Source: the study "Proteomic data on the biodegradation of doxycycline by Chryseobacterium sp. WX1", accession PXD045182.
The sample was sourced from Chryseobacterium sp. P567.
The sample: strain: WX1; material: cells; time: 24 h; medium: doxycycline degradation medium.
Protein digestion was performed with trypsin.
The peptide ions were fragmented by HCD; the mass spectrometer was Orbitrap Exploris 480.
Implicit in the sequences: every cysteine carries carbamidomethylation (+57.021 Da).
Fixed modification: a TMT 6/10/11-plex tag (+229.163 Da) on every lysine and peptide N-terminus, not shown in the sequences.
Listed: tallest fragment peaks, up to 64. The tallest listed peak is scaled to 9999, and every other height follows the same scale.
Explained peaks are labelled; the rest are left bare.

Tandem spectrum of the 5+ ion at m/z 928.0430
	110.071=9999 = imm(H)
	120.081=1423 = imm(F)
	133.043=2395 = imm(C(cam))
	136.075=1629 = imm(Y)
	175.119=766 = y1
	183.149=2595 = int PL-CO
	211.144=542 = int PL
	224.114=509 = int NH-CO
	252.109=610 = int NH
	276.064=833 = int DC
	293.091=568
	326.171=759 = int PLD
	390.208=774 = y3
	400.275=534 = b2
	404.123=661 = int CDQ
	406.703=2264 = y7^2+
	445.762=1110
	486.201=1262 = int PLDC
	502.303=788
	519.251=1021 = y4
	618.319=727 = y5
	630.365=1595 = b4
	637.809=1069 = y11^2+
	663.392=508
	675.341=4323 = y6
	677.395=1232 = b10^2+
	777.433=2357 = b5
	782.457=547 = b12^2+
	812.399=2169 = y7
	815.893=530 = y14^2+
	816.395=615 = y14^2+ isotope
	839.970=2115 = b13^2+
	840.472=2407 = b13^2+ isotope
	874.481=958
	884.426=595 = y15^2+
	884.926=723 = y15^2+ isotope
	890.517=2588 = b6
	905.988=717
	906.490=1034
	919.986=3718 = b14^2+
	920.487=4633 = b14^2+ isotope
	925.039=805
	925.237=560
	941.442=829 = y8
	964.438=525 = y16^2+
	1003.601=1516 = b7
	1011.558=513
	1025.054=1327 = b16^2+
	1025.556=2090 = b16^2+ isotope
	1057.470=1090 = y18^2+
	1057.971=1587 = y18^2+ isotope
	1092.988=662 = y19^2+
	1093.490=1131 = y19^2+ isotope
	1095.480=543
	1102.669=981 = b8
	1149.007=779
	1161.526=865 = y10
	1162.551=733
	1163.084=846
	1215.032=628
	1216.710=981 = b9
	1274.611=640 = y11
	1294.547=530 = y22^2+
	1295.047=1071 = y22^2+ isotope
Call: AVTEFLLVNHPLDCPICDQAGECHLQDLGYEHGVENTR, very high, 99%
Mods: only the fixed ones
Chemical formula: C196[13C]4H308N55[15N]O65S3
Calculated monoisotopic mass: 4635.1784 Da
Share of listed intensity explained: 87%
Precursor neutral mass: 4635.179 Da
Residues whose order the peaks leave open: A1-V2, T3-E4, P11-L12, P15-I16, C17-Q19, G21-E22, L25-D27, G29-Y30, N36-T37